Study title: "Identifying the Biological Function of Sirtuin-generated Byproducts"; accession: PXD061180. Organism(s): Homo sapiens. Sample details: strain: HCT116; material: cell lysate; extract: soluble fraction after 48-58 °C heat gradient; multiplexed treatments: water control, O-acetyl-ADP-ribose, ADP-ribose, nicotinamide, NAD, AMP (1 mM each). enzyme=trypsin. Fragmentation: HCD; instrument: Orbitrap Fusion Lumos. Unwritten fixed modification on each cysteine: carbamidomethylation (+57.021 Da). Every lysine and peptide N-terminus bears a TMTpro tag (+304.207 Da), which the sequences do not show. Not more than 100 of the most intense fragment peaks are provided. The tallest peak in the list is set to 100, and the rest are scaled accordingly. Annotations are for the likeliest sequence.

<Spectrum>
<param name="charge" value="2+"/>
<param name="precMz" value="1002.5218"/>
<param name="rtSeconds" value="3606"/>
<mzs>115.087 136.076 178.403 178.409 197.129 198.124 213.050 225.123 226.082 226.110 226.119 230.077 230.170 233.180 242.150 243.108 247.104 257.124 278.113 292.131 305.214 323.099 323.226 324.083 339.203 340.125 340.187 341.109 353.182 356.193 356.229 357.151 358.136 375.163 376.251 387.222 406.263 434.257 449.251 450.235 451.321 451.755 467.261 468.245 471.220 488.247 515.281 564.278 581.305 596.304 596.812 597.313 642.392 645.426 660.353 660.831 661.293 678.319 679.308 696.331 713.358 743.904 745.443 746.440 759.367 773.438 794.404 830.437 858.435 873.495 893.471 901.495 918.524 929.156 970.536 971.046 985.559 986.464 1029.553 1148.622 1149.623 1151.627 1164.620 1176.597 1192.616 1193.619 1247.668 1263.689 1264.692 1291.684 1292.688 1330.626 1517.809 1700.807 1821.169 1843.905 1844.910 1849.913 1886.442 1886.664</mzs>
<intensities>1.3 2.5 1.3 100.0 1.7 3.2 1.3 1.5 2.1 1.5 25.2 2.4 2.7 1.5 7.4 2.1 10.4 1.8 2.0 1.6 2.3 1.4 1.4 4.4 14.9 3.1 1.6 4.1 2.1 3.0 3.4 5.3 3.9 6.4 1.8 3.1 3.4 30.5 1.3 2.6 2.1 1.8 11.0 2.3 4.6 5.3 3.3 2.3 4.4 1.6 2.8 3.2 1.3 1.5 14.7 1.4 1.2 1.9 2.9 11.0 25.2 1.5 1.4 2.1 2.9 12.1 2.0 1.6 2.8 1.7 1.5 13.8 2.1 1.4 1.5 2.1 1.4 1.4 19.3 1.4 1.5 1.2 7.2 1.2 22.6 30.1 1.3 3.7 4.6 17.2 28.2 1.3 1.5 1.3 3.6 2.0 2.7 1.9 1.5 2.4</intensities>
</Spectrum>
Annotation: y2 +NN 247.104, y3 +Q 375.163, y4 +L 488.247, y6 +PQ 713.358, b1 +E 434.257, b3 +PE 660.353, b4 +L 773.438, b5 +Q 901.495, b6 +Q 1029.553, b7 +Y 1192.616, b8 +V 1291.684, y2-17 230.077, y3-18 357.151, y3-17 358.136, y4-17 471.220, y6-17 696.331, a1 406.263, a4 745.443, a5 873.495, a7 1164.620, a8 1263.689, PQL internal 339.203, PEL internal 340.187, LQN internal 356.193, PQLQ internal 467.261, PELQ internal 468.245, PQLQN internal 581.305, PELQQ internal 596.304, PELQQY internal 759.367, imm(Y) 136.076, cleaved tag 305.214, b7 13C 1193.619, a8 13C 1264.692
Best hit: EPELQQYVPQLQNN (99%)
Modified residues: only the fixed ones; Matched intensity: 51%; Species: Homo sapiens; Neutral mass: 2003.029 Da; Termini: one end was not made by the enzyme